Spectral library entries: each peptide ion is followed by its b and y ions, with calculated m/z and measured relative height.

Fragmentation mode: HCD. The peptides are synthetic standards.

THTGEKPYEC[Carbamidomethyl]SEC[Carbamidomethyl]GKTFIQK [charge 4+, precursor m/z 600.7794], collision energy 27
147.113 11 y1
239.114 51 b2
275.171 2 y2
340.162 8 b3
376.190 1 b7^2
388.255 2 y3
397.183 1 b4
411.248 1 y7^2
457.722 2 b8^2
491.263 6 y8^2
522.243 2 b9^2
526.226 3 b5
535.324 1 y4
582.932 20 y14^3
599.300 2 y10^2
602.259 3 b10^2
625.631 2 y15^3
636.372 6 y5
645.775 3 b11^2
654.321 5 b6
671.621 2 b17^3
679.316 6 y11^2
687.652 17 y17^3
709.315 6 b18^3
710.296 4 b12^2
721.335 100 y18^3
743.837 7 y12^2
752.002 4 b19^3
790.311 2 b13^2
818.822 3 b14^2
821.488 2 y7
825.369 5 y13^2
873.895 14 y14^2

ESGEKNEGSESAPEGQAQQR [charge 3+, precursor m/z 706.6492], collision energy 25
175.119 1 y1
217.082 2 b2
274.103 1 b3
303.178 2 y2
315.670 1 y5^2
344.180 1 y6^2
403.146 1 b4
431.236 3 y3
457.228 100 y8^2
459.694 1 b9^2
492.746 8 y9^2
502.273 5 y4
524.215 5 b10^2
531.241 1 b5
536.263 1 y10^2
567.731 10 b11^2
600.784 1 y11^2
603.249 5 b12^2
630.332 2 y5
645.284 1 b6
651.776 1 b13^2
687.353 10 y6
716.297 1 b14^2
744.808 1 b15^2
774.326 1 b7
794.353 1 y15^2
808.837 1 b16^2
816.396 4 y7
831.348 1 b8
844.356 1 b17^2
858.401 1 y16^2
908.385 1 b18^2
913.449 59 y8
918.380 2 b9
951.433 1 y18^2
972.414 1 b19^2
984.486 2 y9
1047.422 2 b10
1071.518 2 y10
1134.455 2 b11
1205.492 13 b12

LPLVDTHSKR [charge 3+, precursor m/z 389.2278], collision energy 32
175.119 100 y1
211.144 26 b2
264.156 14 y4^2
303.214 10 y2
314.680 28 y5^2
372.193 20 y6^2
388.719 6 b7^2
390.246 32 y3
421.728 25 y7^2
478.270 30 y8^2
526.796 6 y9^2
527.305 21 y4
628.353 26 y5
743.379 50 y6
842.448 27 y7
955.532 7 y8

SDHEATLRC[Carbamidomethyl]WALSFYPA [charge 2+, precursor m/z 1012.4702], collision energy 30
187.108 100 y2
340.125 9 b3
350.171 21 y3
469.168 13 b4
540.205 4 b5
628.777 14 b10^2
664.296 48 b11^2
720.838 32 b12^2
764.354 39 b13^2
837.888 10 b14^2
910.438 6 b8
919.420 8 b15^2
1070.468 3 b9
1256.548 3 b10
1327.585 5 b11
1440.669 9 b12
1674.769 6 b14
1837.833 3 b15

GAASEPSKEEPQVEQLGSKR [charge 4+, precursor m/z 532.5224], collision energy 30
129.066 10 b2
175.119 10 y1
200.103 8 b3
287.135 11 b4
344.709 3 y6^2
381.216 8 y10^3
409.230 8 y7^2
416.178 4 b5
447.267 30 y4
458.764 9 y8^2
538.953 4 y14^3
560.352 17 y5
571.304 100 y15^3
606.281 4 b12^2
614.318 24 y16^3
643.329 11 y17^3
667.008 16 y18^3
688.410 16 y6
700.362 9 y12^2
764.410 7 y13^2
807.926 5 y14^2
817.453 20 y7
856.452 16 y15^2
916.521 11 y8
986.443 5 b10

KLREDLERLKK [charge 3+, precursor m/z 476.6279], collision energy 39
147.113 27 y1
242.186 7 b2
272.700 1 y4^2
275.208 6 y2
321.682 7 b5^2
337.221 1 y5^2
378.224 1 b6^2
388.292 2 y3
393.763 9 y6^2
398.287 12 b3
442.745 3 b7^2
451.277 2 y7^2
520.796 26 b8^2
527.330 11 b4
544.393 6 y4
577.338 56 b9^2
593.849 8 y9^2
641.385 70 b10^2
650.391 100 y10^2
673.436 11 y5
755.441 6 b6
786.520 9 y6
884.484 19 b7
1030.589 4 y8
1153.669 1 b9

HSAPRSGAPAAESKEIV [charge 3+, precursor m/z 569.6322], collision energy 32
118.086 9 y1
225.098 37 b2
231.170 31 y2
296.135 7 b3
382.694 12 b8^2
431.220 6 b9^2
466.738 25 b10^2
472.258 7 y9^2
488.308 2 y4
502.257 47 b11^2
566.778 100 b12^2
575.340 6 y5
610.294 76 b13^2
674.342 41 b14^2
704.383 2 y6
706.381 3 y14^2
738.863 49 b15^2
741.899 13 y15^2
764.380 17 b8
775.420 2 y7
785.415 16 y16^2
795.405 7 b16^2
846.457 3 y8
932.470 6 b10
1003.507 6 b11
1132.549 10 b12
1219.581 3 b13

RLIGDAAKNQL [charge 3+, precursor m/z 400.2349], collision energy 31
132.102 18 y1
270.192 34 b2
383.277 23 b3
413.251 5 b8^2
440.298 23 b4
470.272 7 b9^2
555.325 100 b5
573.336 7 y5
626.362 24 b6
697.399 25 b7

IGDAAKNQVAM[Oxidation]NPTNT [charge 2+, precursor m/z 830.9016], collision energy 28
120.066 1 y1
171.113 10 b2
234.108 19 y2
286.140 14 b3
335.156 6 y3
357.177 9 b4
399.709 1 b8^2
428.214 16 b5
432.209 100 y4
449.243 1 b9^2
484.762 3 b10^2
546.252 25 y5
556.309 11 b6
558.279 7 b11^2
615.301 16 b12^2
663.827 4 b13^2
670.352 9 b7
688.335 4 y13^2
693.287 7 y6
714.351 7 b14^2
745.849 1 y14^2
764.324 13 y7
771.372 6 b15^2
774.360 1 y15^2
798.410 17 b8
863.393 4 y8
897.479 37 b9
968.516 15 b10
991.451 1 y9
1105.494 1 y10
1115.551 17 b11
1229.594 39 b12
1233.589 4 y11
1304.626 2 y12
1375.663 1 y13
1427.695 3 b14
1547.712 1 y15

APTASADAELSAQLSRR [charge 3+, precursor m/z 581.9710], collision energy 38
169.097 15 b2
175.119 19 y1
270.145 10 b3
331.220 1 y2
341.182 2 b4
365.720 1 y6^2
409.236 4 y7^2
418.252 2 y3
465.778 19 y8^2
530.299 6 y9^2
531.336 2 y4
565.817 77 y10^2
623.331 21 y11^2
658.849 22 y12^2
702.365 64 y13^2
730.432 2 y6
737.884 76 y14^2
788.408 100 y15^2
817.464 5 y7
836.934 7 y16^2
930.548 3 y8
1059.591 1 y9
1130.628 1 y10

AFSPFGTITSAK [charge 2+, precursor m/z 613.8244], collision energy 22
147.113 1 y1
218.150 1 y2
219.113 32 b2
305.182 2 y3
306.145 31 b3
403.198 1 b4
406.230 2 y4
412.729 2 y8^2
461.256 91 y9^2
504.772 100 y10^2
519.314 2 y5
550.266 2 b5
578.306 2 y11^2
607.287 1 b6
620.361 2 y6
677.383 9 y7
708.335 1 b7
821.419 1 b8
824.451 7 y8
921.504 50 y9
1008.536 31 y10
1155.604 1 y11

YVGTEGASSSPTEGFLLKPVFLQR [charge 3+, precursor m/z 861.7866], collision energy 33
175.119 21 y1
263.139 38 b2
320.160 16 b3
550.251 7 b5
659.406 7 y11^2
759.451 100 y6
822.977 39 y14^2
866.493 25 y15^2
887.546 30 y7
910.009 25 y16^2
953.525 28 y17^2
1000.630 24 y8
1017.555 33 y19^2
1082.076 15 y20^2
1113.714 13 y9
1317.804 12 y11